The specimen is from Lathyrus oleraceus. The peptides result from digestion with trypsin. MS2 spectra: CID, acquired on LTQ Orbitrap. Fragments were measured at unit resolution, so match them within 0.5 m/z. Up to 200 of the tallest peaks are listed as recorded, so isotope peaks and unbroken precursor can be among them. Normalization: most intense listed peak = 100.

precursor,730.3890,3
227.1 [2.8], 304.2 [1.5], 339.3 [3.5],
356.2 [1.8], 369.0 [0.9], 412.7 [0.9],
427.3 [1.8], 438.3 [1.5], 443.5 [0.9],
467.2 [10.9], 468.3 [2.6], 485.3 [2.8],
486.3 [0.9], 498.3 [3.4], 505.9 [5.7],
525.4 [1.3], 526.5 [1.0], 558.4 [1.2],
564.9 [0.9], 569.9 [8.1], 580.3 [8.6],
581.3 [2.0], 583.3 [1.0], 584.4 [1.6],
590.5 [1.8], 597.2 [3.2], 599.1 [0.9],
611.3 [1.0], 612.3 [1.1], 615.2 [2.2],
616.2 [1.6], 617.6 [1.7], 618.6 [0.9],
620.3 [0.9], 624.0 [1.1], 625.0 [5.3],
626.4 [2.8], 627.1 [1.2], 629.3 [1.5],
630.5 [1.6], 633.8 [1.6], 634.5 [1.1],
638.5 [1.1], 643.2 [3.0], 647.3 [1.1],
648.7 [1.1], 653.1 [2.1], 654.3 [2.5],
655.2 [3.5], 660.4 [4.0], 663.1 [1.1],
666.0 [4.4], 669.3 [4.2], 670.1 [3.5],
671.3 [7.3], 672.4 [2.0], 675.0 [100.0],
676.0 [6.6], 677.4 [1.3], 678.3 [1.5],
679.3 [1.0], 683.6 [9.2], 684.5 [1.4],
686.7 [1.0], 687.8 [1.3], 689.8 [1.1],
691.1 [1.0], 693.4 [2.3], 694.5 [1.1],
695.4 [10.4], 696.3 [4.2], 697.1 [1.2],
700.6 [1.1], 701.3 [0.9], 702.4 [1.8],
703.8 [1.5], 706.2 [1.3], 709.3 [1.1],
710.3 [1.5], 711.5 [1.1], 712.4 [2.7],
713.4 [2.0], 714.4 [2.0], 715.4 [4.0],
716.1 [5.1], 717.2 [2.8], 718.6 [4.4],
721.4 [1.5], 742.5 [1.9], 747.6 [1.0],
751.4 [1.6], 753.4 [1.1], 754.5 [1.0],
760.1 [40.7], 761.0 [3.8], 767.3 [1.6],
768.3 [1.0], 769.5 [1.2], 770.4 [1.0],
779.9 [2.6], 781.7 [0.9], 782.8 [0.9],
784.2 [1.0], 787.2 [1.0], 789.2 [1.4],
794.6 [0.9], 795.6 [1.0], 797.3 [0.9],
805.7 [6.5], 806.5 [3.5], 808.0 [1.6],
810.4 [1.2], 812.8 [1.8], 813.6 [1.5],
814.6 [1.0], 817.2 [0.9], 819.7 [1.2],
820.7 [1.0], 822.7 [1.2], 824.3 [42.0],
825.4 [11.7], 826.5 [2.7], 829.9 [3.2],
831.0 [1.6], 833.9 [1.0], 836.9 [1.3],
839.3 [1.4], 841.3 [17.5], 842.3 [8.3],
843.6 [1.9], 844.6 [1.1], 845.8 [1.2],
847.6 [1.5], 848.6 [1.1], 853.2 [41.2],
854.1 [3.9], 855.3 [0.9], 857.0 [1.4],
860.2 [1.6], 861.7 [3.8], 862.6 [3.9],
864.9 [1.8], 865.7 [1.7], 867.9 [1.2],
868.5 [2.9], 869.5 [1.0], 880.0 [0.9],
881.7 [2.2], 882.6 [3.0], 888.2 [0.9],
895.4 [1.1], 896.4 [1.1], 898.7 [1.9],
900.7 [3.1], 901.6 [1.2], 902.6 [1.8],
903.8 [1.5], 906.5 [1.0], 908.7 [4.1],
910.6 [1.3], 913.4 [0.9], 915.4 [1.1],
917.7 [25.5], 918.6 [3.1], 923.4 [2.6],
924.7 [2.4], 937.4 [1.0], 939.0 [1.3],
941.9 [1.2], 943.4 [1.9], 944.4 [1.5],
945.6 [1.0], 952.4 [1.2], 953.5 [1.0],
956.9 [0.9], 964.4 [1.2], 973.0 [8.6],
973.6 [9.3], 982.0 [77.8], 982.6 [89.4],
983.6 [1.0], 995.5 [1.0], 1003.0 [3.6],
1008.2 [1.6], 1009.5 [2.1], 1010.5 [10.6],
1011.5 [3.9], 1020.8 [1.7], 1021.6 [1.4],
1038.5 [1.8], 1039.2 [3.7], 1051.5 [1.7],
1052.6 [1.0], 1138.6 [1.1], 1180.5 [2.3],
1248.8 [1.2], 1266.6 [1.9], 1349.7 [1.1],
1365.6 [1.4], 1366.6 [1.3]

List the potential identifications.
LIEEWAVPLKSVEDIYER (high, 99%)

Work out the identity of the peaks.
227.1 b2, 467.2 y3, 468.3 y3 13C, 485.3 b4, 486.3 b4 13C, 505.9 y8 2+, 569.9 y9 2+, 580.3 y4, 626.4 y10 2+, 671.3 b5, 672.4 b5 13C, 675.0 y11 2+, 683.6 b12 2+, 695.4 y5, 696.3 y5 13C, 760.1 y13 2+, 824.3 y6, 825.4 y6 13C, 841.3 b7, 842.3 b7 13C, 853.2 y14 2+, 917.7 y15 2+, 923.4 y7, 973.0 y16-H2O 2+, 982.0 y16 2+, 1010.5 y8, 1011.5 y8 13C

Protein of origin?
Methylenetetrahydrofolate reductase (KIW84_063214, A0A9D5A4J3, Pisum sativum), residues 381 to 398.

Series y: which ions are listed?
y3, y4, y5, y6, y7, y8, y9, y10, y11, y13, y14, y15 and y16.